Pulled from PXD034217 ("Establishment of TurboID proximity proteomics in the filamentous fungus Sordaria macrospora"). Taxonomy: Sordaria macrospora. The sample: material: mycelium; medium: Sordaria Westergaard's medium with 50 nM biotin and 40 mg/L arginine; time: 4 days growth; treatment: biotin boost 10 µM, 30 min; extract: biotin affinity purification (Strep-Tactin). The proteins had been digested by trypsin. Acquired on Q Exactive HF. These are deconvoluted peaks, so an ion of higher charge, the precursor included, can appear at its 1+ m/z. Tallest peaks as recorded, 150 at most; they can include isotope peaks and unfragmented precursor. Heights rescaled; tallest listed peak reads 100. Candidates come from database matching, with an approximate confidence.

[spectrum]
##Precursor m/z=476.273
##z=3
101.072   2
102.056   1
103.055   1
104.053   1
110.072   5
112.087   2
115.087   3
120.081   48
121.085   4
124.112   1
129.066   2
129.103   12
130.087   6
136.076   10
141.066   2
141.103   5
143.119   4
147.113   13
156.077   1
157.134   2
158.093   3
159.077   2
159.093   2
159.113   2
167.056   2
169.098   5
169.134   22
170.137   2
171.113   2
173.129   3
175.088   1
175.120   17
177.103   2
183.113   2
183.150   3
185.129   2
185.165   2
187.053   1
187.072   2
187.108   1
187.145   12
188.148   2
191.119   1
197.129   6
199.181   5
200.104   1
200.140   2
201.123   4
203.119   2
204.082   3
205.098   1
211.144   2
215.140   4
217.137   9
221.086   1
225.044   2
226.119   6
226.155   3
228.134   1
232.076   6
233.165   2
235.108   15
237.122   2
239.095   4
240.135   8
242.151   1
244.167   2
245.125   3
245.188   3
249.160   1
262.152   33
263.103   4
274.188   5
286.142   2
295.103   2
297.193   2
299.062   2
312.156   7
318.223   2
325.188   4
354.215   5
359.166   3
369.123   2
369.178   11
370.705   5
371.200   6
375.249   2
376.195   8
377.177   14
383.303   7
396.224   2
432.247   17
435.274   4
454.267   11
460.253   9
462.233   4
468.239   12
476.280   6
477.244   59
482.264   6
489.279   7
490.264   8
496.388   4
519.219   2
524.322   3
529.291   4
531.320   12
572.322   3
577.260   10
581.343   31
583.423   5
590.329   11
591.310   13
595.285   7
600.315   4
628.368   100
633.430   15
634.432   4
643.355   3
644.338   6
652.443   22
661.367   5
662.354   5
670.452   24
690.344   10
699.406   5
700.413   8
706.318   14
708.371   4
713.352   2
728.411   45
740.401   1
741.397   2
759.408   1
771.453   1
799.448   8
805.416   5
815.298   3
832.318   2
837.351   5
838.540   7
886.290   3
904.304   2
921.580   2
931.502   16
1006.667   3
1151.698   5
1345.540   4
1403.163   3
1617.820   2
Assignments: immonium Q 101.072 | immonium F 120.081 | immonium F 13C 121.085 | y1-H2O 129.103 | y1-NH3 130.087 | y1 147.113 | y3^2 159.113 | b3-NH3^2 169.098 | b2 226.155 | int VAG 228.134 | int DGL 286.142 | int PVD 312.156 | int PQV 325.188 | b3 354.215 | int PVDG 369.178 | int PQVA 396.224 | y4 432.247 | b4-H2O 435.274 | int PVDGL 482.264 | b10-H2O^2 489.279 | b5 524.322 | y5 531.320 | b6 581.343 | int PQVAGF 600.315 | y6 628.368 | y7 699.406 | a7 700.413 | b7 728.411 | a8 771.453 | b8 799.448
Proposed sequence: KPQVAGFAPVDGLK
Confidence in the match: secure
Modifications: none | Calculated mass: 1425.7980 Da | Backbone bonds with an ion: 10 of 13 | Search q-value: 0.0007 | Organism: Sordaria macrospora | Neutral mass: 1425.797 Da